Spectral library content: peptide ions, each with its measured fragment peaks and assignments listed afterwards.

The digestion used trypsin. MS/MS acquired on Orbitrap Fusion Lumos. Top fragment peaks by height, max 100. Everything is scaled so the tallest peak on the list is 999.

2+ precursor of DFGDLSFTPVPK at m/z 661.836
101.071 11
110.071 47
120.081 144 immonium F
129.102 39 y1-H2O
130.065 30
130.086 19 y1-NH3
136.075 12
147.113 54 y1
159.091 86
169.134 47 int PV-CO
172.075 14
173.128 49 int LS-CO
175.086 69
190.086 24
192.076 12
197.128 30 int PV
201.123 51 int LS
205.097 18 int FG
209.104 52
217.097 32
226.155 71 y2-H2O
227.138 11 y2-NH3
229.117 19 int DL
235.107 999 a2
244.165 563 y2
245.092 14 b2-H2O
249.122 12 int FT
253.128 37
263.102 238 b2
286.140 18 int GDL
298.176 41 int TPV
302.113 19 b3-H2O
303.169 26
316.149 19 int DLS
320.124 155 b3
328.163 16
336.155 23 int SFT
355.162 19
356.170 80
369.177 16
382.101 24
388.188 28
399.127 38
405.212 15
417.142 23 b4-H2O
425.238 16
433.206 15 int FGDL
435.149 159 b4
440.286 285 y4
449.238 22 int LSFT
473.236 18
502.230 11
503.218 18
514.266 14
520.243 35 a5
530.218 13
532.273 27
541.333 114 y5
548.235 24 b5
553.295 16
566.307 11
603.272 12
617.254 12 b6-H2O
621.291 21
633.335 11
645.366 14
657.931 10
670.397 17 y6-H2O
675.336 11
681.341 40
688.401 100 y6
752.418 14
757.422 18 y7-H2O
775.433 363 y7
780.393 23
799.393 20
817.407 32
880.473 10
888.518 166 y8
908.452 32
1003.542 79 y9
1042.552 24 y10-H2O
1043.537 13 y10-NH3
1060.565 329 y10
Probability: 99%

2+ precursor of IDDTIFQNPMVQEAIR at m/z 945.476
101.071 15 immonium Q
103.135 15
120.080 84 immonium F
158.239 19
165.102 26
165.808 21
175.119 122 y1
178.214 43
183.111 27
187.144 48 int TI-CO
215.139 68 int TI
217.081 63 int DT
229.119 120 b2
229.141 24
233.164 37
243.107 23 int QN
261.824 23
276.134 115 int FQ
284.156 25
288.204 41 y2
312.156 60
314.097 146 int DDT-H2O
328.731 24
332.107 142 int DDT
344.143 117 b3
344.191 21
346.631 22
359.240 46 y3
384.233 23
390.174 35 int FQN
399.187 43
400.175 25
401.039 24
401.165 29
417.195 31 a4
427.181 338 b4-H2O
438.238 28
445.192 278 b4
488.284 37 y4
512.262 69
530.283 78 a5
540.271 48 b5-H2O
558.275 30 b5
585.276 36
616.338 142 y5
656.305 45 int PMVQEA
715.408 82 y6
846.451 47 y7
926.476 33 y8-NH3
943.499 999 y8
1001.465 27
1015.101 24
1040.526 43 y9-NH3
1057.541 566 y9
1059.559 35
1168.578 75 y10-NH3
1169.598 42
1185.601 353 y10
1187.592 35
1211.687 47
1332.667 878 y11
1405.573 28
1445.745 112 y12
1844.282 24
Probability: 99%

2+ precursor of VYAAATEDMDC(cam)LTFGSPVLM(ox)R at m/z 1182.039
103.003 23
104.263 29
112.734 21
115.087 52
115.770 26
123.474 28
136.075 381 immonium Y
143.081 98
159.248 31
169.096 42
173.092 51
175.118 310 y1
178.212 109
184.444 39
207.113 72
213.087 71
214.118 137 int AAA
226.117 68 int AAT-H2O
231.097 55
235.108 177
235.143 582 a2
242.150 84
244.130 47 int AAT
258.157 82 y2-CH4SO
261.160 86
263.138 861 b2
285.191 71
289.154 88
297.156 101
306.145 480 int YAA
313.187 118
315.165 57 int AAAT
322.155 120 y2
334.175 881 b3
346.126 183 int TED
349.186 79
354.213 68
360.192 171 int VLM(ox)
371.241 138 y3-CH4SO
377.174 233
396.225 59
405.216 274 b4
417.161 104 int ATED
417.218 58
431.229 72
435.237 244 y3
460.216 83
470.189 72
472.191 55
476.250 74 b5
488.185 56
488.257 79
491.145 44 int EDMD
498.636 45
514.263 67
550.340 96
559.292 82 b6-H2O
567.360 758 y5-CH4SO
592.191 54
614.331 52 y5-NH3
615.347 43
617.292 50
631.358 657 y5
654.393 226 y6-CH4SO
711.416 838 y7-CH4SO
716.244 48
718.392 124 y6
722.305 58
775.410 542 y7
805.320 50
821.371 60 b8
841.462 54
858.484 802 y8-CH4SO
922.484 393 y8
959.529 999 y9-CH4SO
1023.532 440 y9
1040.363 48
1072.614 328 y10-CH4SO
1136.616 93 y10
1232.644 719 y11-CH4SO
1234.664 68
1296.635 187 y11
1347.669 276 y12-CH4SO
1411.659 90 y12
1412.699 67
1478.727 248
1479.708 210
1542.725 53 y13
1593.749 193 y14-CH4SO
1594.727 280
1723.775 146
1823.841 140
1824.825 208
1894.817 83
1895.860 79
Probability: 99%